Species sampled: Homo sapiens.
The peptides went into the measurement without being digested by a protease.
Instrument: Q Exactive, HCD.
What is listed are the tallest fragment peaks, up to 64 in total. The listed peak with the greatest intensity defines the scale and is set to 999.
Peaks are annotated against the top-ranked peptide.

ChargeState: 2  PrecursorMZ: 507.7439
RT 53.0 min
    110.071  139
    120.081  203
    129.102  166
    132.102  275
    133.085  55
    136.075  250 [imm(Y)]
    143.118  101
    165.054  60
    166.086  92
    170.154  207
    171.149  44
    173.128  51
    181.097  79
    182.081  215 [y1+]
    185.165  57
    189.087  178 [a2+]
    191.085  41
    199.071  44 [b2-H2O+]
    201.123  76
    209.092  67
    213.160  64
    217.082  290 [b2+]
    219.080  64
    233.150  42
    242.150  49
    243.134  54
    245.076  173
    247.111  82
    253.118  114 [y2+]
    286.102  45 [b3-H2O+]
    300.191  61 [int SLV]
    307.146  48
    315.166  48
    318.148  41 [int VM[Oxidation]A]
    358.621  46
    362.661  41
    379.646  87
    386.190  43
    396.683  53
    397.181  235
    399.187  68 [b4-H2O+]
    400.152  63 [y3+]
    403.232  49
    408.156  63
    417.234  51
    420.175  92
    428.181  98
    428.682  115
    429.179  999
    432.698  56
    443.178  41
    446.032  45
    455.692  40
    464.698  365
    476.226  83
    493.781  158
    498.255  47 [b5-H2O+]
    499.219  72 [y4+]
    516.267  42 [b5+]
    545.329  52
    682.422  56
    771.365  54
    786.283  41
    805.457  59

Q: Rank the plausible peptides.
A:
1) SESLVVM[Oxidation]AY, almost certain

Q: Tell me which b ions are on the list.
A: b2 and b5.

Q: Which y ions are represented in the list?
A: y1, y2, y3 and y4.

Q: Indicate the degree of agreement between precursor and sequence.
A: The deviation from the calculated m/z of 507.7443 is -0.7 ppm.